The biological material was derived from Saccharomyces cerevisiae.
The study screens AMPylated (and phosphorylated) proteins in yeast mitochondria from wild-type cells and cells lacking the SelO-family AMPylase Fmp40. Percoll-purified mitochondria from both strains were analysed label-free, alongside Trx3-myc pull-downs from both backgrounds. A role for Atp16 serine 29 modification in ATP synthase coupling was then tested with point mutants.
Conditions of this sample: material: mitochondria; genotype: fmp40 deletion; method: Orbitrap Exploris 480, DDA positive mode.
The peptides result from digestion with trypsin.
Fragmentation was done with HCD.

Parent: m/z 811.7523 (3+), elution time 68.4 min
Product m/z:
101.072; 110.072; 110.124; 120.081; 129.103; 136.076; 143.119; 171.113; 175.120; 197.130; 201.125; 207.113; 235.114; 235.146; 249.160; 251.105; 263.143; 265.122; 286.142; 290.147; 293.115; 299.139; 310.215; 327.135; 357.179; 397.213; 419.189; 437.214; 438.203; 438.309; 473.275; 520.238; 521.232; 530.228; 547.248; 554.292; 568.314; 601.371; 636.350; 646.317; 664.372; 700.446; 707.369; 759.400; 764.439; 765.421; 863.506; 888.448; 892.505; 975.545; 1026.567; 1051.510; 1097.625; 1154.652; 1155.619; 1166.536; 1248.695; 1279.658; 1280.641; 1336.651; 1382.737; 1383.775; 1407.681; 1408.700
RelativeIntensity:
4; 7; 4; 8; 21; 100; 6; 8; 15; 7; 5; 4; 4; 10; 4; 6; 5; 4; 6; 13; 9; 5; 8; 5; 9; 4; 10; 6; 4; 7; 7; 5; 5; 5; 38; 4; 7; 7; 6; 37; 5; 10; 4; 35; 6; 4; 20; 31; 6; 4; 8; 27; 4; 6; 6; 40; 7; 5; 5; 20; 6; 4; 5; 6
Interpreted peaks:
136.076	imm(Y)
1166.536	y9
547.248	y4
646.317	y5
759.400	y6
888.448	y7
1051.510	y8
863.506	b7
1336.651	y11
175.120	y1
290.147	y2
235.146	a2
419.189	y3
700.446	b6
357.179	internal VQE
293.115	internal YE
171.113	internal GL
1026.567	b8
310.215	internal PVL
473.275	internal PVLY
197.130	internal PV
438.309	internal KPVL
143.119	internal GL-28
286.142	internal GLD
1382.737	b12
1407.681	y12
530.228	y4-17
299.139	internal YY-28
263.143	b2
327.135	internal YY
1097.625	b9
101.072	imm(Q)
265.122	y4-18^2
Putative IDs:
- YVKPVLYYAGLDYELVQEDR (near certain, 99%)
Modified residues: none | Monoisotopic mass: 2432.2264 Da | Bonds covered: 14 of 19 | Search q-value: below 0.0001 | Taxon: Saccharomyces cerevisiae | Neutral mass: 2432.235 Da